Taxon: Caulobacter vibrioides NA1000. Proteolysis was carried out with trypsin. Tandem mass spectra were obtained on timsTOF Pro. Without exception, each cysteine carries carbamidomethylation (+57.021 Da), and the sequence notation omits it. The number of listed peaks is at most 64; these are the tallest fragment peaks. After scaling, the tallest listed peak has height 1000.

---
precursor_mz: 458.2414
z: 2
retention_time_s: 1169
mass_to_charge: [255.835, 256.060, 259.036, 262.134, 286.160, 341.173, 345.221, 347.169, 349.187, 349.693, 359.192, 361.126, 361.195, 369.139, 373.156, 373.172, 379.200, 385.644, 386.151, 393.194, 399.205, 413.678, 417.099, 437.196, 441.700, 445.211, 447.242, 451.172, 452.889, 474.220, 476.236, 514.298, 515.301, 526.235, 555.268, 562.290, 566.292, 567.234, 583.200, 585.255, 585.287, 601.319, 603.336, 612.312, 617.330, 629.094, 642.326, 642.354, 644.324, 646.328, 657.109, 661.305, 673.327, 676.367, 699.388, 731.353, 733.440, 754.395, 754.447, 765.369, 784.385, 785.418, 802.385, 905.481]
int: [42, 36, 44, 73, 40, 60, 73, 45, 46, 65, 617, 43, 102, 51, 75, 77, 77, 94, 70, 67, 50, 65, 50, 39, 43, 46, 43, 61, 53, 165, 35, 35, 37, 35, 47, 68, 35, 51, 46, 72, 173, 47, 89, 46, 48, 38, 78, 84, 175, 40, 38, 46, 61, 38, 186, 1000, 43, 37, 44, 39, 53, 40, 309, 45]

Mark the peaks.
* 359.192 = y3
* 373.172 = internal SGLD
* 474.220 = y4
* 644.324 = y6
* 731.353 = y7
* 784.385 = y8-H2O

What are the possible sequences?
IASGLDPDK
Estimated probability: 99%

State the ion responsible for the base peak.
For m/z 731.353, the assignment is y7: the last 7 residues (SGLDPDK), charge 1+.

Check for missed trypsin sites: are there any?
Missed sites: 0.